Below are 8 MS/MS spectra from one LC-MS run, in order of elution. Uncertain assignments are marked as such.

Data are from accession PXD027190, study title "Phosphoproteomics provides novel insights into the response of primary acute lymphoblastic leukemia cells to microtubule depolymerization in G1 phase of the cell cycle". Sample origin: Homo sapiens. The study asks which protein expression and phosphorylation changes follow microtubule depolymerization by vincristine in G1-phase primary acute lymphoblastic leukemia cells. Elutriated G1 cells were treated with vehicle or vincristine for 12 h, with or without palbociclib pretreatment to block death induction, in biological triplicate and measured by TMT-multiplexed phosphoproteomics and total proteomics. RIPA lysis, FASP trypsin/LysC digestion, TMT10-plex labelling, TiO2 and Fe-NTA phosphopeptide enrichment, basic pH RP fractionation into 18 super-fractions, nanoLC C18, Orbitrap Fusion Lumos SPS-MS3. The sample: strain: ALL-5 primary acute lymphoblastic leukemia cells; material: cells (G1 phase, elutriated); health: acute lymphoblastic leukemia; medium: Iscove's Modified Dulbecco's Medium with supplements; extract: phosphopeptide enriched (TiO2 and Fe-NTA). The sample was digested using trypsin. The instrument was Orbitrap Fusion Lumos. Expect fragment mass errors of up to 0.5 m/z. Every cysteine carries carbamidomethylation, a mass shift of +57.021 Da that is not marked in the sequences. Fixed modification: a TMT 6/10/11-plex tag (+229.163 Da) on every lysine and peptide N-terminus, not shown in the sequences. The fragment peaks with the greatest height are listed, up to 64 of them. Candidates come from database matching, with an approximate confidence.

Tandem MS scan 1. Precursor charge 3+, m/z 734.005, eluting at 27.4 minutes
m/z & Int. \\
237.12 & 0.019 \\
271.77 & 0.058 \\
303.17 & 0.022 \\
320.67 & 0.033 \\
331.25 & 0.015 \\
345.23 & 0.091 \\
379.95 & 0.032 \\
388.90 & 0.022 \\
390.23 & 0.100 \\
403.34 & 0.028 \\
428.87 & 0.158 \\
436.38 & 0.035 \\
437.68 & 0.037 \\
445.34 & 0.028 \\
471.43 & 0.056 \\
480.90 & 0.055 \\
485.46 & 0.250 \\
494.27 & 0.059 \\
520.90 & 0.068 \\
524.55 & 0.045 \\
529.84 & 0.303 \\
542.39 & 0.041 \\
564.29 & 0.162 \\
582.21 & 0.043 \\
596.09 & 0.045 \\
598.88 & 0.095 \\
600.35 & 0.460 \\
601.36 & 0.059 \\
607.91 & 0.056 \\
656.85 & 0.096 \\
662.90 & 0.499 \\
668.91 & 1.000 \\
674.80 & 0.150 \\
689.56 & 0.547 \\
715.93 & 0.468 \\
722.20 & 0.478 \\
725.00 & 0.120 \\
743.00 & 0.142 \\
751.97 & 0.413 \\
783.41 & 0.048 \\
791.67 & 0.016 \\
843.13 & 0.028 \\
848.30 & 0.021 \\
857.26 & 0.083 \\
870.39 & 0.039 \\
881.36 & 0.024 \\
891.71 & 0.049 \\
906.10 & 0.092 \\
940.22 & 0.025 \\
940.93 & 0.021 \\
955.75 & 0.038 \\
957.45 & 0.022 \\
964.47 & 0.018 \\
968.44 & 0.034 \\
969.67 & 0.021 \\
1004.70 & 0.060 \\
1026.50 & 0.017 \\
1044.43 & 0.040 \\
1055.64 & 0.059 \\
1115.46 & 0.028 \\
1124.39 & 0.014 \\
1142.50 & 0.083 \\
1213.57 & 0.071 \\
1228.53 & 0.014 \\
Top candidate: SRS[Phospho]FSLASSSNS[Phospho]PISQR (0.50) / S[Phospho]RSFSLASSSNS[Phospho]PISQR (0.45)
Same sequence; the site is what is uncertain.
Protein match: Oxysterol-binding protein-related protein 11 (OSBPL11, Q9BXB4); Measured neutral mass: 2198.993 Da
Peak labels (best match):
271.77 → b3-H3PO4++
303.17 → y2
320.67 → b3++
345.23 → b4-H3PO4++
388.90 → b5-H3PO4++
390.23 → y3
428.87 → b5-H2O++
437.68 → b5++
480.90 → b7-H3PO4++
494.27 → b6++
524.55 → b8-H3PO4++
529.84 → b7++
542.39 → b3-H3PO4
564.29 → b8-H2O++
600.35 → y5
601.36 → y5 isotope
689.56 → b4-H3PO4
751.97 → b12-H3PO4++
783.41 → y7-H3PO4
857.26 → b14-H3PO4++ or b5-NH3
870.39 → y8-H3PO4
881.36 → y7
906.10 → b14++
957.45 → y9-H3PO4
964.47 → b16-H3PO4++
968.44 → y8
1044.43 → y10-H3PO4
1055.64 → y9
1115.46 → y11-H3PO4
1142.50 → y10
1213.57 → y11
1228.53 → y12-H3PO4

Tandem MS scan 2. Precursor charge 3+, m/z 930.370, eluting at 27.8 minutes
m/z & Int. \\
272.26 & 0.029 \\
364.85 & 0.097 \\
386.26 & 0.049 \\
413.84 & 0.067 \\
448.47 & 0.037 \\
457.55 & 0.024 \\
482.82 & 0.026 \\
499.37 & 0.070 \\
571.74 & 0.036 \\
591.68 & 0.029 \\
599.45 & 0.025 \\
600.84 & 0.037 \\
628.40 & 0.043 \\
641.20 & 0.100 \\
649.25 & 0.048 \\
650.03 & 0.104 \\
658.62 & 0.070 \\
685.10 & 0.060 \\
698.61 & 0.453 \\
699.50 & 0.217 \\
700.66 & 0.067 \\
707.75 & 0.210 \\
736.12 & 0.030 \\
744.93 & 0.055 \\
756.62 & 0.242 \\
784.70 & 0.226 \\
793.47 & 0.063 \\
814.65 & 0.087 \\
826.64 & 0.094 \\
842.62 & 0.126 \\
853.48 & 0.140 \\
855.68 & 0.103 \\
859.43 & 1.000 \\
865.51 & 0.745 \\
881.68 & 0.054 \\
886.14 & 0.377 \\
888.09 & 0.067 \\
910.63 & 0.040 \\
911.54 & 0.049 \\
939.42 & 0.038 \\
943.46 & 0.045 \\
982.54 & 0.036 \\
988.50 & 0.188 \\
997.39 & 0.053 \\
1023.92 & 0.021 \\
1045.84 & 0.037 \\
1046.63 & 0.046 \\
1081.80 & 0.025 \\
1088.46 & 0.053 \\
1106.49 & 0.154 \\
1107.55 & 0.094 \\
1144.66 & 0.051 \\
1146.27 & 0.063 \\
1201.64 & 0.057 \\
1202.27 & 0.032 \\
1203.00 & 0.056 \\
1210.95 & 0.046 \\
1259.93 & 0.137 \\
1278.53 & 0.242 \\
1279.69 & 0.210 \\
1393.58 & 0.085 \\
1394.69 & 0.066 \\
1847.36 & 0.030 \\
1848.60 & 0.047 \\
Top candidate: GRS[Phospho]SESS[Phospho]CGVDGDYEDAELNPR (0.30) / GRS[Phospho]SES[Phospho]SCGVDGDYEDAELNPR (0.25) / GRSS[Phospho]ESS[Phospho]CGVDGDYEDAELNPR (0.20) / GRSS[Phospho]ES[Phospho]SCGVDGDYEDAELNPR (0.20)
Same sequence; the site is what is uncertain.
Protein match: Breakpoint cluster region protein (BCR, P11274); Measured neutral mass: 2788.088 Da
Peak labels (best match):
272.26 → y2
364.85 → b5-H3PO4++
386.26 → y3
413.84 → b5++
457.55 → b6++
499.37 → y4
571.74 → b8-H3PO4++
599.45 → b4-H3PO4
628.40 → y5
649.25 → b9++
650.03 → b10-H3PO4++
698.61 → b10++
707.75 → b11-H3PO4++
736.12 → b12-H3PO4++
756.62 → b11++
784.70 → b12++
793.47 → b13-H3PO4++
814.65 → y7
826.64 → b5
842.62 → b13++
855.68 → y15++
943.46 → y8
988.50 → b15++
1045.84 → b16++
1106.49 → y9
1107.55 → y9 isotope
1146.27 → b18++
1210.95 → b20-H3PO4++
1259.93 → b20++
1278.53 → y11
1279.69 → y11 isotope
1393.58 → y12
1394.69 → y12 isotope

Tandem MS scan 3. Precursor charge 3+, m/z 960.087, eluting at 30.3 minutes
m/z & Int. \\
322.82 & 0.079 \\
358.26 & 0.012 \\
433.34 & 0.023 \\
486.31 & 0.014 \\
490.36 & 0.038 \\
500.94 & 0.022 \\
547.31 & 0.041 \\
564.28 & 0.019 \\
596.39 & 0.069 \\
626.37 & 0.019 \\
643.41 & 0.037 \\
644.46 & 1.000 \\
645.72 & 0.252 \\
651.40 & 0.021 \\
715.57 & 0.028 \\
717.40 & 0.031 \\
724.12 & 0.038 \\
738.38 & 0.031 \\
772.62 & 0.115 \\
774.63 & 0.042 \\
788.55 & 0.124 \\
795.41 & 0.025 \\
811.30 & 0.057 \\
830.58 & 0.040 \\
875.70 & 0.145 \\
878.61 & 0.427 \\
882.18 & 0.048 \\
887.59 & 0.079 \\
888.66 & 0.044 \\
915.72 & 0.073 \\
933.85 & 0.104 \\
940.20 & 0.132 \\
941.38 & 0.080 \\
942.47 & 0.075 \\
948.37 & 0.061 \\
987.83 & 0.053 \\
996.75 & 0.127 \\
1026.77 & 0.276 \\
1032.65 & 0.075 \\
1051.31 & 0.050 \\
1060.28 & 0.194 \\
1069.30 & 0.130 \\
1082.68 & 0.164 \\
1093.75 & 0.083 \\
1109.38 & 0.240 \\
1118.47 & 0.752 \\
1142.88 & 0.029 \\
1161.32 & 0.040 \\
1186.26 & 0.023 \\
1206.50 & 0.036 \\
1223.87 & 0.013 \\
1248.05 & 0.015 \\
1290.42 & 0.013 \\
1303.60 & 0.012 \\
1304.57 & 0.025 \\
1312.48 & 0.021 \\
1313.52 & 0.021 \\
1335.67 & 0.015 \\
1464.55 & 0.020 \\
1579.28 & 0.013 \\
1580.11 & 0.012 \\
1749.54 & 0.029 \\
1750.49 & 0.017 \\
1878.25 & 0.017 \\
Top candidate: CSSSSGGGS[Phospho]SGDEDGLELDGAPGGGK (0.60) / CSSSSGGGSS[Phospho]GDEDGLELDGAPGGGK (0.35)
Same sequence; the site is what is uncertain.
Protein match: Protein RCC2 (RCC2, Q9P258); Measured neutral mass: 2877.239 Da
Peak labels (best match):
322.82 → y5++
433.34 → y2
490.36 → y3
500.94 → y9++
564.28 → b3
644.46 → y5
651.40 → b4
715.57 → y6
738.38 → b5
772.62 → y7 or y14++
795.41 → b6
875.70 → b16++
887.59 → y8
888.66 → y8 isotope
940.20 → b17++
996.75 → b18++
1069.30 → b21-H3PO4++
1082.68 → b20++
1109.38 → y23-H3PO4++ or b21-H2O++
1186.26 → b23-H2O++
1464.55 → b13
1749.54 → b16
1750.49 → b16 isotope

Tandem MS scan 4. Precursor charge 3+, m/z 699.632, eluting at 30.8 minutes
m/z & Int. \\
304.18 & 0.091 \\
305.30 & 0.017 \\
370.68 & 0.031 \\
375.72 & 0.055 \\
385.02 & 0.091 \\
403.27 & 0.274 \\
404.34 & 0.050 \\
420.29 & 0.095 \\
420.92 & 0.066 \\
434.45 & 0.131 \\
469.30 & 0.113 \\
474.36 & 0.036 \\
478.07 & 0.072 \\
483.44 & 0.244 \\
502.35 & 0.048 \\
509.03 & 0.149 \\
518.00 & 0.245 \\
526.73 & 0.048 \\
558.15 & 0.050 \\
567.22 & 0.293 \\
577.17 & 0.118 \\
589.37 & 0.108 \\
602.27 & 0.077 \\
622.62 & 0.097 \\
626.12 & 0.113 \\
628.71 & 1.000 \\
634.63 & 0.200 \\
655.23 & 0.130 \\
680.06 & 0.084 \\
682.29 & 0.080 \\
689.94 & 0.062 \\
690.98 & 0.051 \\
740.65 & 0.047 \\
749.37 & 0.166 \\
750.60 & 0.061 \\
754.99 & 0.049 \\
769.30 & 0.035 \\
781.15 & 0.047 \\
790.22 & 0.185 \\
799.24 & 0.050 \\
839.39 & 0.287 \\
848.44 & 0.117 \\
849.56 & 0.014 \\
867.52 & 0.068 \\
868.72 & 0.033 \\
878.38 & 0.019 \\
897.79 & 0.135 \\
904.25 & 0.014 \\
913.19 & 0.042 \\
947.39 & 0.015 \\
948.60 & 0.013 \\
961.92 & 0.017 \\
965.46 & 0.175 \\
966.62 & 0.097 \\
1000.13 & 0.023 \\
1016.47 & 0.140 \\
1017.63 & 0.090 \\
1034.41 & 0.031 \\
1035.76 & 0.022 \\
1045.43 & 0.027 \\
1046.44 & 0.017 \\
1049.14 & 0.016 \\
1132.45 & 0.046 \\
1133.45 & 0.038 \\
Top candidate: DGSIS[Phospho]PVSS[Phospho]ECSVVER (0.75) / DGS[Phospho]ISPVSS[Phospho]ECSVVER (0.10)
Same sequence; the site is what is uncertain.
Protein match: Zinc finger and BTB domain-containing protein 44 (ZBTB44, Q8NCP5); Measured neutral mass: 2095.874 Da
Peak labels (best match):
304.18 → y2
403.27 → y3
404.34 → y3 isotope
474.36 → y8-H3PO4++
483.44 → b7++
502.35 → y4
518.00 → b8-H2O++ or y9-H3PO4++
526.73 → b8++
567.22 → y9++ or y10-H3PO4++
589.37 → y5
602.27 → b4
626.12 → b10-H3PO4++
749.37 → y6
754.99 → b11++
769.30 → b5
867.52 → b7-H3PO4
878.38 → y7
897.79 → b14++
947.39 → y8-H3PO4
965.46 → b7
966.62 → b7 isotope
1045.43 → y8
1046.44 → y8 isotope
1132.45 → y9

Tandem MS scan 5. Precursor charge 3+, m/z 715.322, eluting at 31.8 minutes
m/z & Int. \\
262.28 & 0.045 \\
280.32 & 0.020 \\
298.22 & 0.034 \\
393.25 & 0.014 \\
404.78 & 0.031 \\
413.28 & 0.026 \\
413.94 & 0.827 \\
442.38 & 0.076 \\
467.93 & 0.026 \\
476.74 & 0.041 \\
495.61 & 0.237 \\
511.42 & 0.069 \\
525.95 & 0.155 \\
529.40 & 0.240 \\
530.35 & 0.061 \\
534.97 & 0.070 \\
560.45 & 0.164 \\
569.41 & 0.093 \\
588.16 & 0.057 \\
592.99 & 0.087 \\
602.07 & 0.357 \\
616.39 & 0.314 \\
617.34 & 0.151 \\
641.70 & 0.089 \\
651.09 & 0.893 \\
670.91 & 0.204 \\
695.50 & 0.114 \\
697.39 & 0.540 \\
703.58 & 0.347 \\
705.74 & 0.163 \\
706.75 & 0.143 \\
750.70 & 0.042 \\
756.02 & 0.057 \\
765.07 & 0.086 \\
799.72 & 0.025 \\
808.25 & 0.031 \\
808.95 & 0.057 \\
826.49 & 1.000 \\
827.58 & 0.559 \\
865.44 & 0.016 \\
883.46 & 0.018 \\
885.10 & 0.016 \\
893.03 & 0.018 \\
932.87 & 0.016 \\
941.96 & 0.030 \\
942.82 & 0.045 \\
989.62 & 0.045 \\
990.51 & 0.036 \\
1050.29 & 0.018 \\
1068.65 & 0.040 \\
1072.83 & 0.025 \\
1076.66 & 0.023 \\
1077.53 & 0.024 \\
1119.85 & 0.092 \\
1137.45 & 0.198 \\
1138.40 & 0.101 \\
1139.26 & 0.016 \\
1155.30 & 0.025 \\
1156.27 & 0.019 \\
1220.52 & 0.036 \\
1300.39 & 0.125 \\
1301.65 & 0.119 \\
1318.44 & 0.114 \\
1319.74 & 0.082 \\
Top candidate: SSS[Phospho]VGS[Phospho]SSSYPISPAVSR (0.25) / SS[Phospho]SVGS[Phospho]SSSYPISPAVSR (0.20) / SS[Phospho]S[Phospho]VGSSSSYPISPAVSR (0.15) / SSS[Phospho]VGSS[Phospho]SSYPISPAVSR (0.10)
Same sequence; the site is what is uncertain.
Measured neutral mass: 2142.944 Da
Peak labels (best match):
262.28 → y2
413.94 → y8++
495.61 → y9++
511.42 → y5-H2O
529.40 → y5 or b9-H3PO4++
569.41 → b9-H2O++
616.39 → y6
617.34 → y6 isotope
651.09 → b10-H2O++
756.02 → b12-H2O++
765.07 → b12++
826.49 → y8
827.58 → y8 isotope
883.46 → b7-H3PO4
941.96 → b16++
989.62 → y9
990.51 → y9 isotope
1068.65 → b8
1076.66 → y10
1137.45 → b9-H2O
1138.40 → b9-H2O isotope
1155.30 → b9
1156.27 → b9 isotope
1220.52 → b10-H3PO4
1318.44 → b10
1319.74 → y13-H3PO4

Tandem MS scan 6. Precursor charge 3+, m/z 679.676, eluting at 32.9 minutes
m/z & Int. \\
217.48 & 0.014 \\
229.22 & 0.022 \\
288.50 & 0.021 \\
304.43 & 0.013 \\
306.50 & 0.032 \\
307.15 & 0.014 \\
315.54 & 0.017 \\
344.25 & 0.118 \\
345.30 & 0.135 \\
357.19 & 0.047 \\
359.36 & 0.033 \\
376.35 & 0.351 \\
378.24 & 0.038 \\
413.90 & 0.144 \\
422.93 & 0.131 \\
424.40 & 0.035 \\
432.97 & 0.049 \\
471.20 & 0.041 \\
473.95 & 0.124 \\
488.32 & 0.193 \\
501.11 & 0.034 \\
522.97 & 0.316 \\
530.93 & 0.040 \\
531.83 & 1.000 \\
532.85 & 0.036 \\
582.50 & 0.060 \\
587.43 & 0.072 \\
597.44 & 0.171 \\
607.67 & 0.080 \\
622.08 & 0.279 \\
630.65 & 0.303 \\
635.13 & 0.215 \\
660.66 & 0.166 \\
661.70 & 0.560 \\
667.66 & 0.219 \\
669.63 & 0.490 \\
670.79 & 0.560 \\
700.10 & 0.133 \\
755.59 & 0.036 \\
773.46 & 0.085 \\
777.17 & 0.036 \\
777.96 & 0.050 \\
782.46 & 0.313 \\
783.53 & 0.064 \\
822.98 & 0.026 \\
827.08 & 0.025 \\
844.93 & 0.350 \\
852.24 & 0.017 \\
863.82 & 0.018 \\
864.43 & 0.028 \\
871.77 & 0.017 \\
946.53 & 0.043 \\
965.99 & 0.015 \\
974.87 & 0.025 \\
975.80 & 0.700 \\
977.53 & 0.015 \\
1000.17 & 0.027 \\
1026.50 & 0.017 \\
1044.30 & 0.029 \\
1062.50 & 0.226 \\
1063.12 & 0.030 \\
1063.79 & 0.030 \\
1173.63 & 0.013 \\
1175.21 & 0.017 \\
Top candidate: LQSAGSAMPTSSS[Phospho]FK (0.40) / LQSAGSAMPTSS[Phospho]SFK (0.35) / LQSAGSAMPTS[Phospho]SSFK (0.20)
Same sequence; the site is what is uncertain.
Protein match: Centrosomal protein of 170 kDa (CEP170, Q5SW79); Measured neutral mass: 2036.006 Da
Peak labels (best match):
359.36 → y1-NH3
376.35 → y1
413.90 → b7-H2O++
422.93 → b7++
432.97 → y5++
471.20 → b2
488.32 → b8++
531.83 → y7++
587.43 → b10++
597.44 → y8++
622.08 → b11-H2O++
630.65 → b11++
667.66 → y10-H2O++ or y10-NH3++
755.59 → b6-H2O
773.46 → b6
782.46 → b14-H3PO4++
864.43 → y5
975.80 → b8
1062.50 → y7
1173.63 → b10

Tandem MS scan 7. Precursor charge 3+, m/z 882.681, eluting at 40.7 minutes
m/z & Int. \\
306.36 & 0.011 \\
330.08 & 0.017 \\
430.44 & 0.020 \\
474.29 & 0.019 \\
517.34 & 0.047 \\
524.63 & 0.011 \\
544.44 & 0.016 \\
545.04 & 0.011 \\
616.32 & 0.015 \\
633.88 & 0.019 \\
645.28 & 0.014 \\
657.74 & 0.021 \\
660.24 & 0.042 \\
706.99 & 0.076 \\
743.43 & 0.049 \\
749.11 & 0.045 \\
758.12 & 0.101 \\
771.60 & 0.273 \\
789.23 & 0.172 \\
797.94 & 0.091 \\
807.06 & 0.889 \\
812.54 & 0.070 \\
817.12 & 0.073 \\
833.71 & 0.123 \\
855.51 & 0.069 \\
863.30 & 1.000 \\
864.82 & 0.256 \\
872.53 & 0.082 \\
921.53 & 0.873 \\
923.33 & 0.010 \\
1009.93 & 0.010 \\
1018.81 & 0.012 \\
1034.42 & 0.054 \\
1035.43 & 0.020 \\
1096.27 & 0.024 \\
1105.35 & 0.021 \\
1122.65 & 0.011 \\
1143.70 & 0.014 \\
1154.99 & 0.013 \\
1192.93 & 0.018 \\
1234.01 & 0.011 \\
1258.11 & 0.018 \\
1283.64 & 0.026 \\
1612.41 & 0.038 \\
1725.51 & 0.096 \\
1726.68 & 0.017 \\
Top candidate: EASPES[Phospho]EDEEEALPCTDWEN (0.80) / EAS[Phospho]PESEDEEEALPCTDWEN (0.10)
Same sequence; the site is what is uncertain.
Protein match: Junction-mediating and -regulatory protein (JMY, Q8N9B5); Measured neutral mass: 2645.021 Da
Peak labels (best match):
430.44 → b2
517.34 → b3
657.74 → b10-H3PO4++
706.99 → b10++
743.43 → b5
758.12 → b12-H3PO4++
771.60 → b11++
797.94 → b12-H2O++
807.06 → b12++
812.54 → b6-H3PO4
863.30 → b13++
921.53 → y7
1034.42 → y8
1035.43 → y8 isotope
1105.35 → y9
1283.64 → b9
1612.41 → b12
1725.51 → b13
1726.68 → b13 isotope

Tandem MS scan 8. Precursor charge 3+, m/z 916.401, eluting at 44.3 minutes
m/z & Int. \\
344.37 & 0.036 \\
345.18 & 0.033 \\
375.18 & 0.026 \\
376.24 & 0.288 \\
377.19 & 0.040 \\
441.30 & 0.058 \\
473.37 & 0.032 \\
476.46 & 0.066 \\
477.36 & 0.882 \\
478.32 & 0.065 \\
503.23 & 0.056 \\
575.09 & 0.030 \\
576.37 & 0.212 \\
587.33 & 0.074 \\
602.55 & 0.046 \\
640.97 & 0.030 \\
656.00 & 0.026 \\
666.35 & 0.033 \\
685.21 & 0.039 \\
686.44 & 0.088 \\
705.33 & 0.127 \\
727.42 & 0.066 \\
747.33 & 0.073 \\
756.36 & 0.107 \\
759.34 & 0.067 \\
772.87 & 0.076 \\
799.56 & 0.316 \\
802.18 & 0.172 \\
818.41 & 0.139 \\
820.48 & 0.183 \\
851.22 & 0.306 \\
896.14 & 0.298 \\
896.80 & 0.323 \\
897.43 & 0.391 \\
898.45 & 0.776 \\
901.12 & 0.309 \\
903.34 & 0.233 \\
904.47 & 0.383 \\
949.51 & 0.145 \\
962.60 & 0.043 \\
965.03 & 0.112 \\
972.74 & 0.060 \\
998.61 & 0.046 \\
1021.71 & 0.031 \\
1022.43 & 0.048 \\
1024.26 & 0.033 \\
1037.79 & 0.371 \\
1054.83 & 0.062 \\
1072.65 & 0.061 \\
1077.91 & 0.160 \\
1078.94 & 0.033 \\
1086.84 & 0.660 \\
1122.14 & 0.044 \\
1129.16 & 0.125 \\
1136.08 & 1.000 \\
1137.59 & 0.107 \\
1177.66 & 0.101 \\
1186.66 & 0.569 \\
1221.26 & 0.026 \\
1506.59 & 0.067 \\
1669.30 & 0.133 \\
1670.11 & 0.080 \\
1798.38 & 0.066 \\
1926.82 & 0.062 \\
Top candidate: DIEVLS[Phospho]EDT[Phospho]DYEEDEVTK (0.75) / DIEVLS[Phospho]EDTDY[Phospho]EEDEVTK (0.20) / DIEVLSEDT[Phospho]DY[Phospho]EEDEVTK (0.05)
Same sequence; the site is what is uncertain.
Protein match: AT-rich interactive domain-containing protein 4B (ARID4B, Q4LE39); Measured neutral mass: 2746.181 Da
Peak labels (best match):
376.24 → y1
377.19 → y1 isotope
441.30 → b2-NH3
477.36 → y2
478.32 → y2 isotope
576.37 → y3
587.33 → b3
686.44 → b4
705.33 → y4
799.56 → b5
820.48 → y5
851.22 → b12-H3PO4++
949.51 → y6
972.74 → b14-H3PO4++
1037.79 → b15-H3PO4++
1086.84 → b15++ or b16-H3PO4++
1136.08 → b16++
1137.59 → b17-H3PO4++
1177.66 → b17-H2O++
1186.66 → b17++
1506.59 → b10